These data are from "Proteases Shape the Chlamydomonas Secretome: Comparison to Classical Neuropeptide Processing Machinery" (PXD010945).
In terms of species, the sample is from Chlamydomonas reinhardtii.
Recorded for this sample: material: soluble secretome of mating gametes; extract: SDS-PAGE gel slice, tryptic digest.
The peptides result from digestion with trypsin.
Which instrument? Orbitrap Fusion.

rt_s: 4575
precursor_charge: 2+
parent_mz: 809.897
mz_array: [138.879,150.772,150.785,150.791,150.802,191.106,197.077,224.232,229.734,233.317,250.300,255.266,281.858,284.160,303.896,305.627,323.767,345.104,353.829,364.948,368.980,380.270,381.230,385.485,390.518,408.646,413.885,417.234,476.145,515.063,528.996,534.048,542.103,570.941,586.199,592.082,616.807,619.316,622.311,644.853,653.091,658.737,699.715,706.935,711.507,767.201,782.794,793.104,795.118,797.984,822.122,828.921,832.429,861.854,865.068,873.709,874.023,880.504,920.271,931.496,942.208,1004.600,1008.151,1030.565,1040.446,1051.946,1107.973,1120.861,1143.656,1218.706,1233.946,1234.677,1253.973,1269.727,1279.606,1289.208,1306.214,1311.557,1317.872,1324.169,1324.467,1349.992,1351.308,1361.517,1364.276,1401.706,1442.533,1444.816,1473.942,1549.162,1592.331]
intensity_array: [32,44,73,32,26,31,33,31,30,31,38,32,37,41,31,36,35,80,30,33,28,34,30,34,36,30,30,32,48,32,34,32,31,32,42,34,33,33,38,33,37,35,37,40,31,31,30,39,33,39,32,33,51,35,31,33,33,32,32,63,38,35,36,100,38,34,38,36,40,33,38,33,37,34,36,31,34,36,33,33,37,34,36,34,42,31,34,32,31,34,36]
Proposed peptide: DDNMIVVNVGAQSTR
Conf.: probable, 90%
Molecular formula: C65H111N21O25S
Calculated mass: 1617.7781 Da
Matched intensity: 13%
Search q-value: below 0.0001
Order not fixed by the main ion series: D1-N3, N8-V9, G10-R15
Fragment matches: 345.10 -> b3 | 476.15 -> b4 | 619.32 -> y6 | 832.43 -> y8 | 931.50 -> y9 | 1030.57 -> y10 | 1143.66 -> y11